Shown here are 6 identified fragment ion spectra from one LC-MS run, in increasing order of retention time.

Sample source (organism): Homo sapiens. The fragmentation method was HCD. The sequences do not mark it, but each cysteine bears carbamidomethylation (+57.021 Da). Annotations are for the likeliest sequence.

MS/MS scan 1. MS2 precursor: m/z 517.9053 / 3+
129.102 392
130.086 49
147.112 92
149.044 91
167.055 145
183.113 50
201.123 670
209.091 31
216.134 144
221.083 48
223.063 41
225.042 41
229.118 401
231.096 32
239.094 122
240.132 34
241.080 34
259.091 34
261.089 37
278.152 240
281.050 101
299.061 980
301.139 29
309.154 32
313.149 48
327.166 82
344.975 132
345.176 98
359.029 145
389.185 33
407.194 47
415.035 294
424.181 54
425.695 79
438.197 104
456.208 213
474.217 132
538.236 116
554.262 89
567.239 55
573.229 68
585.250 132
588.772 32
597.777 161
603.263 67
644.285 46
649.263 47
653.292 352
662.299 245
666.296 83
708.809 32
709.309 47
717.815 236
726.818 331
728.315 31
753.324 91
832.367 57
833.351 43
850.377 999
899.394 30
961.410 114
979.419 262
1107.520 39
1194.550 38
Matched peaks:
ion	m/z
y1-18	129.10
y1-17	130.09
y1	147.11
a2	201.12
b2	229.12
int. ME	261.09
y2	278.15
int. PSQ	313.15
y3-18	389.19
y3	407.19
y7^2	425.70
y4	538.24
int. PSQME	573.23
y10-17^2	603.26
y5-17	649.26
y11-18^2	653.29
y11^2	662.30
y5	666.30
y6	753.32
y7-18	832.37
y7-17	833.35
y7	850.38
y8-18	961.41
y8	979.42
Best candidate: LN[Deamidated]TSREPSQMEMK
Match confidence: fairly confident
Mods: deamidation on N2
Formula: C62H106N18O24S2
Backbone bonds with an ion: 9 of 12
Order not shown by the fragments: L1-N2, T3-R5

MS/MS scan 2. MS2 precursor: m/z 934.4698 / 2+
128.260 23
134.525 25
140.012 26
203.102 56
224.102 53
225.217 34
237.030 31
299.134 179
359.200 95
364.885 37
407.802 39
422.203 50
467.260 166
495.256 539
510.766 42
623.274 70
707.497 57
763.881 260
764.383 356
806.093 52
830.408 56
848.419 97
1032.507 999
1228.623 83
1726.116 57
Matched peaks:
ion	m/z
y2	203.10
int. PSGG	299.13
y3	359.20
b4-17	422.20
int. PSGGPV	495.26
b7-17	623.27
y15^2	763.88
y15^2 M+1	764.38
y7-18	830.41
y7	848.42
y9	1032.51
y11	1228.62
Best candidate: QNVPSGGPVPSPQTYRPS
Match confidence: fairly confident
Mods: none
Formula: C81H126N24O27
Backbone bonds with an ion: 6 of 17
Order not shown by the fragments: Q1-V3, P4-G7, P8-V9, P10-S11, P12-Y15, P17-S18

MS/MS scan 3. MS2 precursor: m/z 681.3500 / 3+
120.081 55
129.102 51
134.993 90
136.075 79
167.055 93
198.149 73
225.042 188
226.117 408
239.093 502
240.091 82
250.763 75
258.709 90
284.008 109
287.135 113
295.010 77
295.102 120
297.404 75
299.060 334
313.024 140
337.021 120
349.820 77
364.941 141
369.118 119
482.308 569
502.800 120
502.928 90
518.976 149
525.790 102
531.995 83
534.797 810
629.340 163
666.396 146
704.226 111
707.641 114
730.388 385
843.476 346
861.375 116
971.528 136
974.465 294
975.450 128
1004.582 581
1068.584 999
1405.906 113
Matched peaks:
ion	m/z
int. PQ	226.12
b3	287.14
y4	482.31
y9-64^2	502.80
y9-18^2	525.79
y9^2	534.80
y5	629.34
y6-64	666.40
y6	730.39
y7	843.48
b8	861.38
y8	971.53
b9	974.47
y9-64	1004.58
y9	1068.58
Best candidate: ASQMLDSQLPQLTM[Oxidation]PLPR
Match confidence: fairly confident
Mods: oxidation on M14
Formula: C87H148N24O28S2
Backbone bonds with an ion: 8 of 17
Order not shown by the fragments: A1-Q3, M4-Q8, P15-R18

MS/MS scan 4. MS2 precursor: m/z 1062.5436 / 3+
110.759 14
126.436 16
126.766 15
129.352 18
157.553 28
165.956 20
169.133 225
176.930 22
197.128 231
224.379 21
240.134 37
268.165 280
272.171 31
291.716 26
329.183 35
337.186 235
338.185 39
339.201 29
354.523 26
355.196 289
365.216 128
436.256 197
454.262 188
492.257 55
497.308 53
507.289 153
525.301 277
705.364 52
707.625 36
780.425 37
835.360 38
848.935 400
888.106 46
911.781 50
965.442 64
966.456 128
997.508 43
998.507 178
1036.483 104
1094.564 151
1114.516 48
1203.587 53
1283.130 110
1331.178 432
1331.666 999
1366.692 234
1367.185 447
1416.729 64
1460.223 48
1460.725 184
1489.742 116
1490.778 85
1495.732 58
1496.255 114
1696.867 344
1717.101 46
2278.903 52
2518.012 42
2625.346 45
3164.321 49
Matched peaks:
ion	m/z
a2	169.13
b2	197.13
b3	268.17
y2	272.17
int. ASVA	329.18
b4-18	337.19
b4	355.20
b5-18	436.26
b5	454.26
int. PGSHL	492.26
a6	497.31
b6-18	507.29
b6	525.30
y6	705.36
b9	780.43
y15^2	848.94
b11	998.51
b22^2	1094.56
y22^2	1203.59
y25^2	1331.18
y26^2	1366.69
y26^2 M+1	1367.19
b16	1489.74
y15	1696.87
Best candidate: PVASVAPSASMPGSHLPPLYLDGHVFASQPR
Match confidence: fairly confident
Mods: none
Formula: C144H221N39O41S
Backbone bonds with an ion: 11 of 30
Order not shown by the fragments: P1-V2, P7-A9, S10-M11, P12-L16, P17-D22, G23-V25, F26-Q29, P30-R31

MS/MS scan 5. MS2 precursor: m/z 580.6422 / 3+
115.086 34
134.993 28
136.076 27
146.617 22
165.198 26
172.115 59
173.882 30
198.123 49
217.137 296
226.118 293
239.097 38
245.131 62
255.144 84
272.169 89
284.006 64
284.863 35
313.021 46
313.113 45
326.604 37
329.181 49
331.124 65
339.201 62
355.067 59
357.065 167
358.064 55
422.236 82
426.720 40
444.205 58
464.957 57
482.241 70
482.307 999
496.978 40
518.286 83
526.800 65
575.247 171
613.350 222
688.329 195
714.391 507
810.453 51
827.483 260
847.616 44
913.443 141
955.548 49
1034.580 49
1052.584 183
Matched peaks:
ion	m/z
int. PQ-28	198.12
a2	217.14
int. PQ	226.12
b2	245.13
y2-17	255.14
y2	272.17
int. DSQ-18	313.11
int. SQL	329.18
int. DSQ	331.12
int. QLP	339.20
int. LDSQ	444.21
y4	482.31
y9-17^2	518.29
y9^2	526.80
b5	575.25
y5	613.35
b6	688.33
y6	714.39
y7-17	810.45
y7	827.48
b8	913.44
y8	955.55
y9-18	1034.58
y9	1052.58
Best candidate: MLDSQLPQLTMPLPR
Match confidence: confident
Mods: none
Formula: C76H130N20O22S2
Backbone bonds with an ion: 9 of 14
Order not shown by the fragments: M1-L2, D3-Q5, P12-L13, P14-R15

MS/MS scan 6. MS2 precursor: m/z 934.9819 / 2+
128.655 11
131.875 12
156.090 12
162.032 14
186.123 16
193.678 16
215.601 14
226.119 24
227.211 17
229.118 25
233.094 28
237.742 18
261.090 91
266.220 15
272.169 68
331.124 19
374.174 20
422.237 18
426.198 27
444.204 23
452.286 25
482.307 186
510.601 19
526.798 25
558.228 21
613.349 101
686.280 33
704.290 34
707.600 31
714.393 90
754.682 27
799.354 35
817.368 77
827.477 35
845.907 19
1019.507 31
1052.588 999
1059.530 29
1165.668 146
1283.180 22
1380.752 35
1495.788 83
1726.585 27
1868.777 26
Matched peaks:
ion	m/z
int. PQ	226.12
int. LD	229.12
a2	233.09
b2	261.09
y2	272.17
int. DSQ	331.12
b3	374.17
int. LDSQ	444.20
int. LPQL	452.29
y4	482.31
y9^2	526.80
y5	613.35
b6-18	686.28
b6	704.29
y6	714.39
b7-18	799.35
b7	817.37
y7	827.48
y9	1052.59
y10	1165.67
y12	1380.75
y13	1495.79
Best candidate: Q[Deamidated]MLDSQLPQLTMPLPR
Match confidence: confident
Mods: deamidation on Q1
Formula: C81H137N21O25S2
Backbone bonds with an ion: 10 of 15
Order not shown by the fragments: Q1-M2, S5-Q6, P8-Q9, P13-L14, P15-R16